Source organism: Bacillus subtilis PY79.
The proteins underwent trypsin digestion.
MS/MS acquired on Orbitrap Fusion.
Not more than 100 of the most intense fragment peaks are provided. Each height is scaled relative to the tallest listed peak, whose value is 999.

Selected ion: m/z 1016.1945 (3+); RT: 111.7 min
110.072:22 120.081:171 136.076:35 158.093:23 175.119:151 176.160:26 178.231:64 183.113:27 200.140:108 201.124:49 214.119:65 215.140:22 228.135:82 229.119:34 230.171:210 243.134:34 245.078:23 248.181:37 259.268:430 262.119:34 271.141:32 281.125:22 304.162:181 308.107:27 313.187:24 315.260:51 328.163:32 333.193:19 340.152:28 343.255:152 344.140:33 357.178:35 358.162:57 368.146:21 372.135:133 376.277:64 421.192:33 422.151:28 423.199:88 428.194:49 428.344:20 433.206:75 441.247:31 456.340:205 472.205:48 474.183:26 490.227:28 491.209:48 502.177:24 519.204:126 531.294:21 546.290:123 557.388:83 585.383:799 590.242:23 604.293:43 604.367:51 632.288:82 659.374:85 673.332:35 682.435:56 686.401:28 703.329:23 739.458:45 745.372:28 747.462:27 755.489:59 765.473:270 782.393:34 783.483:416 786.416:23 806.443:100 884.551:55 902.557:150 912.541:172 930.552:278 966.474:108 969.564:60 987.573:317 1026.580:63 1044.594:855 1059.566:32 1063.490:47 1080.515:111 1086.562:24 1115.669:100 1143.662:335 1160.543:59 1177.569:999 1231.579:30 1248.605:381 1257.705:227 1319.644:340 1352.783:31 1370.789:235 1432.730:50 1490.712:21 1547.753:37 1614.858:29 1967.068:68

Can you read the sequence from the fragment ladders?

The neutral mass of the precursor (m/z 1016.1945, 3+) is 3045.562 Da.

The y ladder begins at 19.018 (water plus a proton) and is read from the C-terminus:
y1 175.119: +156.101 = R
y2 304.162: +129.043 = E
y3 433.206: +129.044 = E
y4 546.290: +113.084 = L/I
y5 659.374: +113.084 = L/I
y6 806.443: +147.069 = F
y7 966.474: +160.031 = C(+57.02)
y8 1080.515: +114.041 = N
y9 1177.569: +97.054 = P
y10 1248.605: +71.036 = A
y11 1319.644: +71.039 = A
y12 1432.730: +113.086 = L/I
y13 1547.753: +115.023 = D
MH+ exceeds the last y ion by 1498.82, corresponding to a gap (residues unknown)

Start at 1.007 (a proton) and follow the b series from the N-terminus:
b1 343.255: +342.248 = L/I with the terminal +229.16
b2 456.340: +113.085 = L/I
b3 585.383: +129.043 = E
b4 682.435: +97.052 = P
b5 783.483: +101.048 = T
b6 930.552: +147.069 = F
b7 987.573: +57.021 = G
b8 1044.594: +57.021 = G
b9 1143.662: +99.068 = V
b10 1257.705: +114.043 = N
b11 1370.789: +113.084 = L/I
b13 1614.858: +244.069 = a gap consistent with D + E, or M(+15.99) + P
b 1967.068: +352.210 = a gap (residues unknown)

Between the cleavages of b 1370.789 and y 1547.753, by the precursor mass: 129.03 = E

Answer: the peptide is [+229.1629]-LLEPTFGGVNLEDIAAPNC[+57.0215]FIIEER, with calculated mass 3045.568 Da. The ladders do not distinguish L from I.

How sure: almost certain, 99%
Marked peaks:
m/z 120.081: imm F
m/z 158.093: y1-NH3
m/z 175.119: y1
m/z 200.140: internal NL-CO
m/z 201.124: internal DI-CO
m/z 214.119: internal VN
m/z 215.140: internal LE-CO
m/z 228.135: internal NL
m/z 229.119: internal DI
m/z 230.171: tag ion
m/z 243.134: internal LE
m/z 245.078: internal ED
m/z 262.119: internal FGG
m/z 271.141: internal GVN
m/z 304.162: y2
m/z 308.107: internal C[+57.0215]F
m/z 315.260: a1
m/z 328.163: internal GGVN
m/z 340.152: internal LED-H2O
m/z 343.255: b1
m/z 357.178: internal NLE
m/z 358.162: internal LED
m/z 372.135: internal PNC[+57.0215]
m/z 421.192: internal C[+57.0215]FI
m/z 422.151: internal NC[+57.0215]F
m/z 428.344: a2
m/z 433.206: y3
m/z 456.340: b2
m/z 472.205: internal NLED
m/z 519.204: internal PNC[+57.0215]F
m/z 546.290: y4
m/z 557.388: a3
m/z 585.383: b3
m/z 632.288: internal PNC[+57.0215]FI
m/z 659.374: y5
m/z 682.435: b4
m/z 745.372: internal PNC[+57.0215]FII
m/z 755.489: a5
m/z 765.473: b5-H2O
m/z 783.483: b5
m/z 806.443: y6
m/z 902.557: a6
m/z 912.541: b6-H2O
m/z 930.552: b6
m/z 966.474: y7
m/z 969.564: b7-H2O
m/z 987.573: b7
m/z 1026.580: b8-H2O
m/z 1044.594: b8
m/z 1063.490: y8-NH3
m/z 1080.515: y8
m/z 1115.669: a9
m/z 1143.662: b9
m/z 1160.543: y9-NH3
m/z 1177.569: y9
m/z 1231.579: y10-NH3
m/z 1248.605: y10
m/z 1257.705: b10
m/z 1319.644: y11
m/z 1352.783: b11-H2O
m/z 1370.789: b11
m/z 1432.730: y12
m/z 1547.753: y13
m/z 1614.858: b13
m/z 1967.068: b17
Likely also present: [+229.1629]-GFVAPSGVDLIC[+57.0215]IPAFTDIQIDGEER [z=3] - y4 490.227, b4 604.367, b9 1059.566, y13 1490.712